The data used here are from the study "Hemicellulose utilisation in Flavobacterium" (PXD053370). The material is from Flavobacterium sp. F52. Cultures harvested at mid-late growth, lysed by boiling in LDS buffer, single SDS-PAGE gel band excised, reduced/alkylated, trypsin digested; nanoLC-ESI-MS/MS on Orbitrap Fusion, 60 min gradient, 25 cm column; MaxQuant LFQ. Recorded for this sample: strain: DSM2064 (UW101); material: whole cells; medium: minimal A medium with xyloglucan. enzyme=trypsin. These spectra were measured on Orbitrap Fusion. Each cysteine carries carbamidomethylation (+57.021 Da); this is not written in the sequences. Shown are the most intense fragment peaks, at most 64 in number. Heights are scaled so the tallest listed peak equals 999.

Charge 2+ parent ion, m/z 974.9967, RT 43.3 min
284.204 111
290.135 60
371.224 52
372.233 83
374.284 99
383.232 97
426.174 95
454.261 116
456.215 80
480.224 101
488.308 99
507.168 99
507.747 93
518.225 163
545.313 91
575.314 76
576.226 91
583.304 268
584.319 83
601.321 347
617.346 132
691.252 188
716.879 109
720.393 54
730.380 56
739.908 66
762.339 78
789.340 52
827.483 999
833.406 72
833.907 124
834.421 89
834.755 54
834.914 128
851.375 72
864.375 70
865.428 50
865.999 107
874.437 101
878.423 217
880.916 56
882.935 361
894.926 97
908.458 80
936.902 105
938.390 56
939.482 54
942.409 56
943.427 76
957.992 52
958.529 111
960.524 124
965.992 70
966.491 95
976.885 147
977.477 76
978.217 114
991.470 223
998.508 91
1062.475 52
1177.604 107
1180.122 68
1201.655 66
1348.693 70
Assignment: AIVSTEFENMPIEDILK
Confidence: secure, 99%
Also possible: none close
Chemical formula: C87H141N19O29S
Mass error: -3.8 ppm
Matched intensity: 45%
Cleavages seen: 9 of 16
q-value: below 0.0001
Order not shown by the fragments: T5-E6, F7-N9, P11-I12, D14-K17
Identified fragments: 371.22 (b4), 454.26 (b5-H2O), 488.31 (y4), 583.30 (b6-H2O), 601.32 (b6), 617.35 (y5), 730.38 (b7-H2O), 827.48 (y7), 833.41 (y14(2+)), 833.91 (y14(2+) isotope), 874.44 (y15-NH3(2+)), 882.94 (y15(2+)), 939.48 (y16(2+)), 958.53 (y8), 965.99 (prec-H2O(2+)), 966.49 (prec-NH3(2+)), 991.47 (b9), 1348.69 (y11)